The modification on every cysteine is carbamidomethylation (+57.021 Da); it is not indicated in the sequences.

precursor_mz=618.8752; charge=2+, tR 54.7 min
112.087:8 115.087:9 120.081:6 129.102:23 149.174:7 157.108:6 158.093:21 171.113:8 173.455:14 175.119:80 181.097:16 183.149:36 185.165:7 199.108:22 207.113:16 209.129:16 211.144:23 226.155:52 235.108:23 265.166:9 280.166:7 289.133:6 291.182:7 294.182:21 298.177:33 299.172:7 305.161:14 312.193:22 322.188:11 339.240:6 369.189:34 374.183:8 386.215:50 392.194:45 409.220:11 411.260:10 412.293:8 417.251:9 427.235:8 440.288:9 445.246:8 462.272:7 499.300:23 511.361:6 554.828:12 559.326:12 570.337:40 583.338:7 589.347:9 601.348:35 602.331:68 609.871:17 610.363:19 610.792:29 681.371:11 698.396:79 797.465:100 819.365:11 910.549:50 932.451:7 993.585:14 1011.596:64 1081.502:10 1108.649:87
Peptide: KPTIVQAIPNR, 99%
Mods: none; Calculated mass: 1235.7350 Da; Backbone bonds with an ion: 9 of 10; Residues whose order the peaks leave open: P9-N10
Peaks accounted for:
112.087 8 immonium R-17
115.087 9 none
120.081 6 none
129.102 23 none
149.174 7 none
157.108 6 y1-18
158.093 21 y1-17
171.113 8 internal PT-28
173.455 14 none
175.119 80 y1
181.097 16 internal PT-18
183.149 36 internal IP-28
185.165 7 none
199.108 22 internal PT
207.113 16 none
209.129 16 b2-17
211.144 23 internal IP
226.155 52 b2
235.108 23 none
265.166 9 none
280.166 7 none
289.133 6 none
291.182 7 none
294.182 21 internal PTI-18
298.177 33 none
299.172 7 internal VQA
305.161 14 none
312.193 22 internal PTI
322.188 11 none
339.240 6 none
369.189 34 y3-17
374.183 8 none
386.215 50 y3
392.194 45 none
409.220 11 none
411.260 10 internal PTIV
412.293 8 a4
417.251 9 none
427.235 8 none
440.288 9 b4
445.246 8 none
462.272 7 none
499.300 23 y4
511.361 6 none
554.828 12 y10^2
559.326 12 none
570.337 40 y5
583.338 7 none
589.347 9 none
601.348 35 none
602.331 68 none
609.871 17 precursor-18^2
610.363 19 precursor-17^2
610.792 29 none
681.371 11 y6-17
698.396 79 y6
797.465 100 y7
819.365 11 none
910.549 50 y8
932.451 7 none
993.585 14 y9-18
1011.596 64 y9
1081.502 10 none
1108.649 87 y10

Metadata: Material from Fusobacterium nucleatum subsp. nucleatum ATCC 23726 was analysed. The proteins were cleaved with trypsin. Note that the data were acquired on Orbitrap Fusion with HCD fragmentation.